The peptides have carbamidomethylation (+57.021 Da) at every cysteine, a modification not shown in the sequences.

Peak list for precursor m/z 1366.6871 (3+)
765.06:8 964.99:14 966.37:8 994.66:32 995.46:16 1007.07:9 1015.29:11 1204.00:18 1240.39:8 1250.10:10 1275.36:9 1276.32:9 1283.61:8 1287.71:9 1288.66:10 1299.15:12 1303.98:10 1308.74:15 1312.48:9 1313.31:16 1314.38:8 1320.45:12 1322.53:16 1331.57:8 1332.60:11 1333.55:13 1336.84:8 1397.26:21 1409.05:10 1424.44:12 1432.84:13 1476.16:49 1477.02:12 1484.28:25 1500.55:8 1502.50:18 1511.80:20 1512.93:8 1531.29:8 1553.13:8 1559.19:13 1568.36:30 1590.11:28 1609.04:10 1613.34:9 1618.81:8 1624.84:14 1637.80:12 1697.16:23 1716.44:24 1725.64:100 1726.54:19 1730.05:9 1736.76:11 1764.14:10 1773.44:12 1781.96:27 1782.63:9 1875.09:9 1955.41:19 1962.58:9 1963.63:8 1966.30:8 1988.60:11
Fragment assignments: y13 at 1500.55, y15 at 1730.05, y17²⁺ at 1015.29, y22²⁺ at 1332.60, y24²⁺ at 1432.84, y25²⁺ at 1476.16, y26²⁺ at 1511.80, y27²⁺ at 1568.36, y28²⁺ at 1624.84, y30²⁺ at 1697.16, y31²⁺ at 1725.64, y32²⁺ at 1781.96, y33²⁺ at 1875.09, y34³⁺ at 1283.61, y35³⁺ at 1312.48, b35²⁺ at 1962.58
Best hit: YSVWIGGSILASLSTFQQMWITKQEYDEAGPSIVHR
How sure: probable, 90%
Not ruled out: n/a
Modifications: none
Chemical formula: C187H281N47O55S
Calculated mass: 4097.0357 Da
Observed mass: 4097.039 Da
Order taken from the database: G7-S8, L13-S14, T15-M19, W20-I21, T22-K23, Q24-H35

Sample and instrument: Enzyme: trypsin. Precursor fragmentation: CID. Fragment masses are of low resolution, good to about 0.5 m/z.